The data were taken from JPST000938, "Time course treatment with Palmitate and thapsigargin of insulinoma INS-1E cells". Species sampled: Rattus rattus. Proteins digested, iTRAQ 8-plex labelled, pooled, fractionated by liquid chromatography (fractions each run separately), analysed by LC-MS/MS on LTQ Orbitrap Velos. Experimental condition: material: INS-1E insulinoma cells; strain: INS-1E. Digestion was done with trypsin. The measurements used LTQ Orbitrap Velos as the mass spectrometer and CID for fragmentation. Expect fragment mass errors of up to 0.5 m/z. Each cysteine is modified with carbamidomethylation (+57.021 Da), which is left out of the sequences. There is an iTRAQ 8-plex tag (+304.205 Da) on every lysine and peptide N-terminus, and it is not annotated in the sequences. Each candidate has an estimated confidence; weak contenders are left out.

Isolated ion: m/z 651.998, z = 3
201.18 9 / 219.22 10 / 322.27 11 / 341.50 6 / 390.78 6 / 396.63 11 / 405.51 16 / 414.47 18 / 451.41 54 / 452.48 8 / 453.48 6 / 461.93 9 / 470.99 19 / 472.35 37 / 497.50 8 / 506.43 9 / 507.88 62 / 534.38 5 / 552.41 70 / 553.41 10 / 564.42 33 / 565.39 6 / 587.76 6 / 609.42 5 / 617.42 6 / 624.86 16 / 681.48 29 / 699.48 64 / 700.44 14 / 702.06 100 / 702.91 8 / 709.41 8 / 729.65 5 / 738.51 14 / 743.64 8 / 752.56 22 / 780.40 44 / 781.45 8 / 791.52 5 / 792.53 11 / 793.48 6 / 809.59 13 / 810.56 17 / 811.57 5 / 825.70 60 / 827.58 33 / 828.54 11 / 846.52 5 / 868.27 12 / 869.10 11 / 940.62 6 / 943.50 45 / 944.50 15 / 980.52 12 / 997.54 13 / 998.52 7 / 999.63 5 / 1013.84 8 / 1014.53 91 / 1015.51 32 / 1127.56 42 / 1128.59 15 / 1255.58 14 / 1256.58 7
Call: DCEAYALQM[Oxidation]TK
Confidence: near certain
Other possibilities: none in contention
Molecular formula: C69[13C]14H136N20[15N]2O27S2; Intensity explained: 78%; Bonds covered: 8 of 10; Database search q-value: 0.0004; Source protein: Exosome RNA helicase MTR4 (Mtrex, A0A8I5ZXU0); Stretches of unproven order: D1-E3
Annotation:
  390.78 b4(2+)
  414.47 y4(2+)
  451.41 y1
  452.48 y1 13C
  461.93 y5-H2O(2+)
  470.99 y5(2+)
  472.35 b5(2+)
  497.50 y6-H2O(2+)
  506.43 y6(2+)
  507.88 b6(2+)
  534.38 y2-H2O
  552.41 y2
  553.41 y2 13C
  564.42 b7(2+)
  587.76 y7(2+)
  681.48 y3-H2O or a3
  699.48 y3
  700.44 y3 13C
  702.06 b9(2+)
  709.41 b3
  743.64 b10-H2O(2+)
  752.56 b10(2+)
  780.40 b4
  781.45 b4 13C
  809.59 y4-H2O
  810.56 y4-NH3
  811.57 y4-NH3 13C
  827.58 y4
  828.54 y4 13C
  940.62 y5
  943.50 b5
  944.50 b5 13C
  1014.53 b6
  1015.51 b6 13C
  1127.56 b7
  1128.59 b7 13C
  1255.58 b8
  1256.58 b8 13C